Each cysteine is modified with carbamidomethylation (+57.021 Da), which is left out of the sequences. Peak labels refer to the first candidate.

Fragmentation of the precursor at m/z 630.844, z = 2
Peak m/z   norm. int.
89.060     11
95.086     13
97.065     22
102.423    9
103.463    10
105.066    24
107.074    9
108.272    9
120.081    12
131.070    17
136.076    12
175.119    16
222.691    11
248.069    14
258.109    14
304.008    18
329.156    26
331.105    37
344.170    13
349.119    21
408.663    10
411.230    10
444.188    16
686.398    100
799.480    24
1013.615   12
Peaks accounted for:
686.398 y5
331.105 b3-H2O
799.480 y6
349.119 b3
175.119 y1
444.188 b4-H2O
248.069 b2
1013.615 y8
Possible peptides:
1. SCTIIPLMK[Acetyl]R - near certain, 99%
PTMs: acetylation on K9
Chemical formula: C54H97N15O15S2
Theoretical neutral mass: 1259.6730 Da
Organism: Mus musculus
Specificity: one end was not made by the enzyme

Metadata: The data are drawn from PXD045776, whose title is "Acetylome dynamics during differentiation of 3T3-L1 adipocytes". The sample analysed here came from Mus musculus. Sample conditions: strain: 3T3-L1; material: differentiating adipocyte cells; extract: acetyl-lysine peptide immunoaffinity enrichment. Protein digestion was performed with trypsin. Acquired on Q Exactive HF.